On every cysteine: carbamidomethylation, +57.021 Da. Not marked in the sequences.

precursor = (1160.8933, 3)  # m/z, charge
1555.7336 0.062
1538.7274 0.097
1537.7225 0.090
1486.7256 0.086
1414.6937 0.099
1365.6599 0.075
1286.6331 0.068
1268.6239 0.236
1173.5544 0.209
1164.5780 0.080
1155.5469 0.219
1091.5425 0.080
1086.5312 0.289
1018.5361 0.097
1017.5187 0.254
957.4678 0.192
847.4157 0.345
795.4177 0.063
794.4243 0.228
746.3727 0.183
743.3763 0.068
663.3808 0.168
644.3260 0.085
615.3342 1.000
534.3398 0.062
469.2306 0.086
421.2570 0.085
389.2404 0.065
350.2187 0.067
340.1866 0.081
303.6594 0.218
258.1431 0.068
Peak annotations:
- 389.2404: y(3) +IEK
- 615.3342: y(5) +PE
- 746.3727: y(6) +M
- 847.4157: y(7) +T
- 1017.5187: y(9) +GI
- 1164.5780: y(10) +F
- 1365.6599: y(12) +SN
- 1537.7225: y(14) +GD
- 350.2187: b(3) +VLH
- 421.2570: b(4) +A
- 534.3398: b(5) +L
- 663.3808: b(6) +E
- 794.4243: b(7) +M
- 957.4678: b(8) +Y
- 1086.5312: b(9) +E
- 1173.5544: b(10) +S
- 1286.6331: b(11) +L
- 1414.6937: b(12) +Q
- 743.3763: b(13)^2 +A
- 258.1431: y(2)-H2O
- 1155.5469: b(10)-H2O
- 1268.6239: b(11)-H2O
- 1555.7336: b(14)-NH3
- 340.1866: int(PEI)
- 469.2306: int(PEIE)
- 1538.7274: y(14) 13C
Ranking:
- VLHALEMYESLQASIEEGDSNFGITMPEIEK (0.99)
Mods: none
Calculated mass: 3479.6476 Da
Precursor error: +3.0 ppm
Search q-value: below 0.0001
Protein's organism: Streptococcus mutans

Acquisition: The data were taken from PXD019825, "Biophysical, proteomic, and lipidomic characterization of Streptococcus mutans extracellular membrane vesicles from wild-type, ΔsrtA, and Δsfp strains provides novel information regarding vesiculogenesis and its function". Species of origin: Streptococcus mutans serotype C. The sample: material: cytoplasmic membrane; medium: Terleckyj defined medium; genotype: wild type. The sample was digested using trypsin. The data come from Q Exactive HF.